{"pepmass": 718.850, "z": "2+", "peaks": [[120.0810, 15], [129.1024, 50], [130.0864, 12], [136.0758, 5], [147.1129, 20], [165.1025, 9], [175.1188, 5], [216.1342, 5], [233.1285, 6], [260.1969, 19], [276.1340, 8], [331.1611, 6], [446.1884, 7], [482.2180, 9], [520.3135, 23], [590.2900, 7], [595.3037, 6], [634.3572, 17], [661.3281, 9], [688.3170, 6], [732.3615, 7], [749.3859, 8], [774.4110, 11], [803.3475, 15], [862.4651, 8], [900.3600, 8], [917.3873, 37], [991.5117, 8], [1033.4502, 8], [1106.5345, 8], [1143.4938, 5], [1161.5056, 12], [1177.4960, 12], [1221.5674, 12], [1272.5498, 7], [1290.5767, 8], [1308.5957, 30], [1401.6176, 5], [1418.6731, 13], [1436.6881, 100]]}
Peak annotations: [(147.1129, "y1 +K"), (260.1969, "y2 +L"), (520.3135, "y4 +PY"), (634.3572, "y5 +N"), (749.3859, "y6 +D"), (862.4651, "y7 +L"), (991.5117, "y8 +E"), (1106.5345, "y9 +D"), (1221.5674, "y10 +D"), (1308.5957, "y11 +S"), (216.1342, "b2 +KS"), (331.1611, "b3 +D"), (446.1884, "b4 +D"), (688.3170, "b6 +EL"), (803.3475, "b7 +D"), (917.3873, "b8 +N"), (1177.4960, "b10 +PY"), (1290.5767, "b11 +L"), (129.1024, "y1-18"), (130.0864, "y1-17"), (732.3615, "y6-17"), (900.3600, "b8-17"), (1436.6881, "parent"), (136.0758, "imm. Y")]
Match: KSDDELDNPYLK
Est. probability: 99%
Share of listed intensity explained: 76%
Cleavages seen: 10 of 11
Protein match: DUF6699 domain-containing protein (BJF96_g31, A0A2J8EHD7)
Organism: Verticillium dahliae
Measured neutral mass: 1435.685 Da
Stretches of unproven order: P9-Y10

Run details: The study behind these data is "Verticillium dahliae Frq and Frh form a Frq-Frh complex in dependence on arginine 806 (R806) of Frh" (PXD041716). Sample: Verticillium dahliae JR2. Recorded for this sample: strain: JR2; material: mycelium; medium: simulated xylem medium; time: 2 days; extract: GFP pull-down eluate. The sample was digested using trypsin. Instrument | Q Exactive HF. Fragments with a clear isotope pattern were recalculated as singly charged ions.